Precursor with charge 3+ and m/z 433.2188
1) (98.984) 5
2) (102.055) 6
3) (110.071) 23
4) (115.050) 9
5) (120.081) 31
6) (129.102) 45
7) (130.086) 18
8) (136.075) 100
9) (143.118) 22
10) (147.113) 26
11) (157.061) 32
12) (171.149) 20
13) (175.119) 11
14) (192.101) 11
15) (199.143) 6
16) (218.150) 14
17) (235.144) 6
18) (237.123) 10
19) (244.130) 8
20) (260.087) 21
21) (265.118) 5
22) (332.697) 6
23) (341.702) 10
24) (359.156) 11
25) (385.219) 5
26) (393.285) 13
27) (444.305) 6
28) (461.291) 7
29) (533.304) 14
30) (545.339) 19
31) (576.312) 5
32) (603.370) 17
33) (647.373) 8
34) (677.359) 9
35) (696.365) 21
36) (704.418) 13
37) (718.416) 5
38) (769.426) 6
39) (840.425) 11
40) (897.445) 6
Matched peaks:
129.10,y1-H2O
130.09,y1-NH3
136.08,imm(Y)
147.11,y1
260.09,b2
359.16,b3
461.29,y3
576.31,y4
677.36,y5
840.43,y6
Best candidate: SD[Carbamidomethyl]VVYTDWKK
Certainty: 0.35
Alternatives: [Carbamidomethyl]-SDVVYTDWKK, probability 0.35
Localization is not certain.
Observed mass: 1296.635 Da

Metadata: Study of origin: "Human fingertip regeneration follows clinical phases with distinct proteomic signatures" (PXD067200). The analysed material came from Homo sapiens. Sample details: material: wound fluid; clinical group: fingertip amputation wound; treatment: silicone finger cap. The enzyme used for digestion was trypsin. The mass spectrometer used for acquisition was Q Exactive HF.